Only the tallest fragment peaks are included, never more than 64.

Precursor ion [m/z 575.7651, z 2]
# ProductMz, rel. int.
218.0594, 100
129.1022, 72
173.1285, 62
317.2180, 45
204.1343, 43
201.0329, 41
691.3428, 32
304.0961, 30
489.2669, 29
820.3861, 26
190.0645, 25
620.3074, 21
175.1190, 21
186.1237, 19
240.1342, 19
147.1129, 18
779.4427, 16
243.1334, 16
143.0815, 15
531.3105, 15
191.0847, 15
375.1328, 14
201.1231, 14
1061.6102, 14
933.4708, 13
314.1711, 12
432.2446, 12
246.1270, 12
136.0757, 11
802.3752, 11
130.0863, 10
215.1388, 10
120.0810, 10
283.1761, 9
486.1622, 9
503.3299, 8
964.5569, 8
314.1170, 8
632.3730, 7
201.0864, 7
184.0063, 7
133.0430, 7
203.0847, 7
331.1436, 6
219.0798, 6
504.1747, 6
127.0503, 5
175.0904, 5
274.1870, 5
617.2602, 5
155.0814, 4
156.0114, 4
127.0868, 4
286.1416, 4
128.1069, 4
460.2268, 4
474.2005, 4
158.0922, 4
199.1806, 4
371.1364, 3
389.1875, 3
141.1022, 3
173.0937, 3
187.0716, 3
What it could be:
- GC[Carbamidomethyl]IEAMGDLGK (prob. 0.99)
Monoisotopic mass: 1149.5158 Da | Intensity explained: 56% | Precursor neutral mass: 1149.516 Da
Ions assigned: 129.1022 y1-H2O | 130.0863 y1-NH3 | 133.0430 imm(C(cam)) | 147.1129 y1 | 186.1237 y2-H2O | 190.0645 a2 | 204.1343 y2 | 218.0594 b2 | 286.1416 int. GDL | 304.0961 int. MGD | 314.1711 int. IEA | 317.2180 y3 | 331.1436 b3 | 375.1328 int. AMGD | 432.2446 y4 | 474.2005 int. C[Carbamidomethyl]IEA | 489.2669 y5 | 620.3074 y6 | 691.3428 y7 | 802.3752 y8-H2O | 820.3861 y8 | 933.4708 y9
Probably co-isolated: SLSMEDPGKFESLKR (3+), giving 175.1190 y1 | 201.1231 b2 | 503.3299 y4 | 632.3730 y5 | 779.4427 y6 | 964.5569 y8 | 1061.6102 y9

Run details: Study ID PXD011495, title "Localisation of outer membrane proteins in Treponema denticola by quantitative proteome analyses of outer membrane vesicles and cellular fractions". Sample from Treponema denticola ATCC 35405. The sample: strain: ATCC 35405. Proteins were cut into peptides with trypsin. Acquisition was done on Q Exactive.